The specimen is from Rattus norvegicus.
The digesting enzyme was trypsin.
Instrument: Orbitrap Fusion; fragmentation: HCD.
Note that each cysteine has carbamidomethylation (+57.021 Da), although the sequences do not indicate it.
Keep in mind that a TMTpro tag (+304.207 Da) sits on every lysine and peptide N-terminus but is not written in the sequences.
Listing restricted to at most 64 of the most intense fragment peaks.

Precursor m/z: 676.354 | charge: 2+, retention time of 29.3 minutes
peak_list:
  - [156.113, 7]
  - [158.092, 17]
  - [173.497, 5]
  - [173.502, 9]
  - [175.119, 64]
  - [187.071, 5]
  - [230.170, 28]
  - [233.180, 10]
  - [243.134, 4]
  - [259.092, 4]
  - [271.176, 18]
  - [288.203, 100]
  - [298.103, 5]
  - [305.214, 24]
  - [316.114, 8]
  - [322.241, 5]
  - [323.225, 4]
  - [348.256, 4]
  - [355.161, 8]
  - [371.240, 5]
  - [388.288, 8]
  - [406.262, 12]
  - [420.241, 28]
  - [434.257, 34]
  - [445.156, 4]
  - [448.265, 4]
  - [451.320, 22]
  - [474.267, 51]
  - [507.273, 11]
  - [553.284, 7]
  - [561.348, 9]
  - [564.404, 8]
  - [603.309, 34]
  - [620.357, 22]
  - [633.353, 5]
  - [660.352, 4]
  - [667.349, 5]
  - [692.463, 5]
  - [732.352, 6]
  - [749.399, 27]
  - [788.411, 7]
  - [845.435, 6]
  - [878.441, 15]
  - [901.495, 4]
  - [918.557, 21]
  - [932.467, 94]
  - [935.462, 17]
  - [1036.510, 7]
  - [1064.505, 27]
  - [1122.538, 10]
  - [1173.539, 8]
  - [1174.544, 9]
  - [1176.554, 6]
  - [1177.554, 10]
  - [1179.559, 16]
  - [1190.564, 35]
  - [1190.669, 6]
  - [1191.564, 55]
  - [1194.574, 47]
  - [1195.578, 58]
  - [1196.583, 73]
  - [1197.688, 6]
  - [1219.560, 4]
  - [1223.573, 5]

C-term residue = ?
Arginine (R).

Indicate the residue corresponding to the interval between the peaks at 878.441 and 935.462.
Difference 57.021, in line with glycine (G) (residue mass 57.021).

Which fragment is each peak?
y1-17 158.092
y1 175.119
EG internal 187.071
LE internal 243.134
EE internal 259.092
y2-17 271.176
y2 288.203
EEG-18 internal 298.103
cleaved tag 305.214
EEG internal 316.114
b1 420.241
EEGE internal 445.156
y4 474.267
b2 507.273
y5 603.309
b3 620.357
precursor-18(2+) 667.349
y6 732.352
b4 749.399
y7 845.435
b5 878.441
y8 932.467
b6 935.462
a7 1036.510
b7 1064.505

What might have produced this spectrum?
DSLEEGELR (prob. 99%)

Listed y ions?
y1, y2, y4, y5, y6, y7 and y8.